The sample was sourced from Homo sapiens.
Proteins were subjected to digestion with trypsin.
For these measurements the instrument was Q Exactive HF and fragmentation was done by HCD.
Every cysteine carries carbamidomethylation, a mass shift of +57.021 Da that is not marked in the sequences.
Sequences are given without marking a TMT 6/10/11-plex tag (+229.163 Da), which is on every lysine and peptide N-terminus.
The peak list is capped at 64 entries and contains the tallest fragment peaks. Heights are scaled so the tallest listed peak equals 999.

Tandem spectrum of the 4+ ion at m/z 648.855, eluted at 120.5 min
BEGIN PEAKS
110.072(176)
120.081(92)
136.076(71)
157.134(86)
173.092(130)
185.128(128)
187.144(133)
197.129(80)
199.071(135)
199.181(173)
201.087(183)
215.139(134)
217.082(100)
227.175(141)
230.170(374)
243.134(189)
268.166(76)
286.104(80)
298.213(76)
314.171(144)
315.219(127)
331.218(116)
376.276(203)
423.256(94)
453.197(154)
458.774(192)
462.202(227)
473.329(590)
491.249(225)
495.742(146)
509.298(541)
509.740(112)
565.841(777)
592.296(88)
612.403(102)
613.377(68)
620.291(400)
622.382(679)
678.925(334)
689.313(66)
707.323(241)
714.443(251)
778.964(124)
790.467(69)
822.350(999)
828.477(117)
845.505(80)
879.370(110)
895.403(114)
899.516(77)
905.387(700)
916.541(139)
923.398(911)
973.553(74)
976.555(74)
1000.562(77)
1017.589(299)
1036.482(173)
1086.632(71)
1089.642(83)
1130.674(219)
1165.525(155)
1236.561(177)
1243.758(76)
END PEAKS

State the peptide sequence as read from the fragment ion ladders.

The neutral mass of the precursor (m/z 648.855, 4+) is 2591.391 Da.

From the C-terminus, the y series, with water plus one proton (19.018) as its origin:
y1 376.276: +357.258 = K(+229.16)
y2 473.329: +97.053 = P
y 845.505: +372.176 = maybe W + W
y 916.541: +71.036 = A
y 1017.589: +101.048 = T
y 1130.674: +113.085 = L/I
y 1243.758: +113.084 = L/I
Last y ion to whole peptide (MH+): 1348.64 = an unresolved gap

b ladder from the N-terminus, baseline proton = 1.007:
b1 331.218: +330.211 = T with the terminal +229.16
b2 491.249: +160.031 = C(+57.02)
b3 620.291: +129.042 = E
b4 707.323: +87.032 = S
b5 822.350: +115.027 = D
b6 923.398: +101.048 = T
b7 1036.482: +113.084 = L/I
b8 1165.525: +129.043 = E
b9 1236.561: +71.036 = A

The complement of y 1243.758 lies 113.09 from b 1236.561: L/I

Together the steps give TCESDTLEALLLTA<gap 372.176>PK, with each open stretch written as its mass. Leu and Ile weigh the same, so both are written L.

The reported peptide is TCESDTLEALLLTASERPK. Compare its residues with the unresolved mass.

- SER: calculated 372.176, observed 372.176
Total: 2591.388 Da calculated, 2591.391 Da from the precursor.

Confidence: 0.99
Annotation: AL-CO internal 157.134; TA internal 173.092; AL internal 185.128; TL-CO internal 187.144; TL-H2O internal 197.129; ES-H2O internal 199.071; LL-CO internal 199.181; EA internal 201.087; TL internal 215.139; ES internal 217.082; LL internal 227.175; cleaved tag 230.170; LE internal 243.134; ALL internal 298.213; LEA internal 314.171; y3(2+) 315.219; b1 331.218; y1 376.276; y5(2+) 423.256; y6(2+) 458.774; y2 473.329; b2 491.249; y7(2+) 509.298; y8(2+) 565.841; a3 592.296; y3-NH3 612.403; y9-H2O(2+) 613.377; b3 620.291; y9(2+) 622.382; y10(2+) 678.925; b4-H2O 689.313; b4 707.323; y11(2+) 714.443; y12(2+) 778.964; b5 822.350; y5-NH3 828.477; y5 845.505; a6 895.403; y6-NH3 899.516; b6-H2O 905.387; y6 916.541; b6 923.398; y7-NH3 1000.562; y7 1017.589; b7 1036.482; y8 1130.674; b8 1165.525; b9 1236.561; y9 1243.758